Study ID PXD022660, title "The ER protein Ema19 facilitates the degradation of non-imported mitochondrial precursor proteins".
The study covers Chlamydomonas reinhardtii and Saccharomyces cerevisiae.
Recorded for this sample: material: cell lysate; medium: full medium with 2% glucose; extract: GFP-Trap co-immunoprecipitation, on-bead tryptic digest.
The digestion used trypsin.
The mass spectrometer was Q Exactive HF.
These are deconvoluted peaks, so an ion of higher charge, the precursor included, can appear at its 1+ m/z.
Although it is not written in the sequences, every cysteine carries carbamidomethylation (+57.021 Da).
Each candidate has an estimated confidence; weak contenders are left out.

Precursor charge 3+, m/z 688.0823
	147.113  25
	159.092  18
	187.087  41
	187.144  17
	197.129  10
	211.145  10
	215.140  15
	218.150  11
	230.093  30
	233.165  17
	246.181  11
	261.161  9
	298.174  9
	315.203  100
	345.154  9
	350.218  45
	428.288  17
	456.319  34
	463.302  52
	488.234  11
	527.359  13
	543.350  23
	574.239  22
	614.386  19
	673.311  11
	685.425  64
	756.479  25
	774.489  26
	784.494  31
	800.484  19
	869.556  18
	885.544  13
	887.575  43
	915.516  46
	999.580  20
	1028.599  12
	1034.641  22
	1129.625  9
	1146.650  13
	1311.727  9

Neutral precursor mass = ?
2061.225 Da. Working: subtract the proton mass 1.00728 from the m/z, then multiply by 3.

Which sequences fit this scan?
IVHIPITIFIDSSVVIPAK 0.99

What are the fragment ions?
  147.113 y1
  187.144 int(IT-CO)
  197.129 int(IT-H2O)
  211.145 int(IP)
  215.140 int(IT)
  218.150 y2
  233.165 int(IF-CO)
  261.161 int(IF)
  298.174 y3-NH3
  315.203 y3
  350.218 b3
  428.288 y4
  463.302 b4
  527.359 y5
  685.425 int(PITIFI)
  756.479 b7-H2O
  774.489 b7
  800.484 y8
  869.556 b8-H2O
  887.575 b8
  915.516 y9
  1028.599 y10
  1034.641 b9

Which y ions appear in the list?
y1, y2, y3, y4, y5, y8, y9 and y10.

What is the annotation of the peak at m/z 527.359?
The ion observed at m/z 527.359 is y5. It represents the last 5 residues (VIPAK), charge 1+.

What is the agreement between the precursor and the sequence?
theoretical_mz=688.0819; error=+0.6 ppm.

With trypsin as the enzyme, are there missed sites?
No missed sites.